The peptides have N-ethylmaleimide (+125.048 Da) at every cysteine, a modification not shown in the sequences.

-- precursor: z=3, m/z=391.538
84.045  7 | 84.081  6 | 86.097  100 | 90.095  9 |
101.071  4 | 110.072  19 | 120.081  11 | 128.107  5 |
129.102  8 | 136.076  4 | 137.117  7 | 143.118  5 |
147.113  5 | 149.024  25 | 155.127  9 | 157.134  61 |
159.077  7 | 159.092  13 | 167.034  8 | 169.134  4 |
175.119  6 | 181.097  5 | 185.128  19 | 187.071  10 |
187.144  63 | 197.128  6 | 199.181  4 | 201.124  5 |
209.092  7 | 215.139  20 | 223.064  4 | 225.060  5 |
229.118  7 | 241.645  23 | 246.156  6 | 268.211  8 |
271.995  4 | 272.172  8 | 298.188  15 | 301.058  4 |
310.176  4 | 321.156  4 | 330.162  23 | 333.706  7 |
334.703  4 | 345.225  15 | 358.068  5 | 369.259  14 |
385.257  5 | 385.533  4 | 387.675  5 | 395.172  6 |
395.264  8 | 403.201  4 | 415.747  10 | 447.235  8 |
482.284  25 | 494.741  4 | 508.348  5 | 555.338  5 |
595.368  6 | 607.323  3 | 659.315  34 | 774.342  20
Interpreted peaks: 147.113: y1, 310.176: y2, 447.235: y3, 659.315: y5, 330.162: y5^2+, 774.342: y6, 387.675: y6^2+, 494.741: y8^2+, 185.128: b2, 129.102: y1-H2O, 321.156: y5-H2O^2+, 157.134: a2, 385.533: p-H2O^3+, 187.144: LT-CO internal, 197.128: LT-H2O internal, 201.124: LD-CO internal, 215.139: LT internal, 229.118: LD internal, 84.081: immonium K-NH3, 86.097: immonium L/I, 110.072: immonium H, 136.076: immonium Y
Hits: {"ALTLDPDHYK": 0.99}
Mods: none; Elemental formula: C53H81N13O17; Monoisotopic mass: 1171.5873 Da; Matched intensity: 55%; Cleavages seen: 6 of 9; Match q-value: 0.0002; Protein match: RE69804p (Tpr2, Q8IGL2); Position in protein: 257-266; Taxon: Drosophila melanogaster; Observed mass: 1171.592 Da

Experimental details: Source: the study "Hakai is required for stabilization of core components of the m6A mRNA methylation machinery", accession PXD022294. Biological source: Drosophila melanogaster. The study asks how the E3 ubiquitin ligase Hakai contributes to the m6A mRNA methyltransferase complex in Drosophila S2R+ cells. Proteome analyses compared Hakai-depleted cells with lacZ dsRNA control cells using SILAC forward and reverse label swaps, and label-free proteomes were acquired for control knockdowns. Conditions of this sample: strain: S2R+; material: cells; silac mix: Hakai knockdown (heavy) vs lacZ control knockdown (light), forward. The digesting enzyme was trypsin. Precursors were fragmented using HCD; instrument: Q Exactive Plus.